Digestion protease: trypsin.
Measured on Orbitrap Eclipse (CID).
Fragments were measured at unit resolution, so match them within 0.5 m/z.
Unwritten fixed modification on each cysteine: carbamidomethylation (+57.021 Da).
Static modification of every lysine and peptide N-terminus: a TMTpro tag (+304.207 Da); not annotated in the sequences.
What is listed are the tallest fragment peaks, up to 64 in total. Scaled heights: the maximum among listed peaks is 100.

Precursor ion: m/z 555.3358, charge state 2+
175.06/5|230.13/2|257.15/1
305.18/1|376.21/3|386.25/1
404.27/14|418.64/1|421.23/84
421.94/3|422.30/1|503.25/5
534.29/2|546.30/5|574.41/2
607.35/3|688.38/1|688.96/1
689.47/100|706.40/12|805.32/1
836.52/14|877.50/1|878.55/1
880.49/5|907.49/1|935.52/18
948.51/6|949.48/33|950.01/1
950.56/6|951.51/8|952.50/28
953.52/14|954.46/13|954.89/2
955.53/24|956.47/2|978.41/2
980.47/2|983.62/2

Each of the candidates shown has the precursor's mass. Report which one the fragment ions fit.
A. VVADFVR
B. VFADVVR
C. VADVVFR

Best fit: A
Matched b and y ions: 10 for A, 5 for B and 6 for C.

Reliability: 99%
Ion assignments:
| m/z | ion |
|---|---|
| 175.06 | y1 |
| 376.21 | a1 |
| 404.27 | b1 |
| 421.23 | y3 |
| 503.25 | b2 |
| 574.41 | b3 |
| 607.35 | y5 |
| 689.47 | b4 |
| 706.40 | y6 |
| 836.52 | b5 |
| 935.52 | b6 |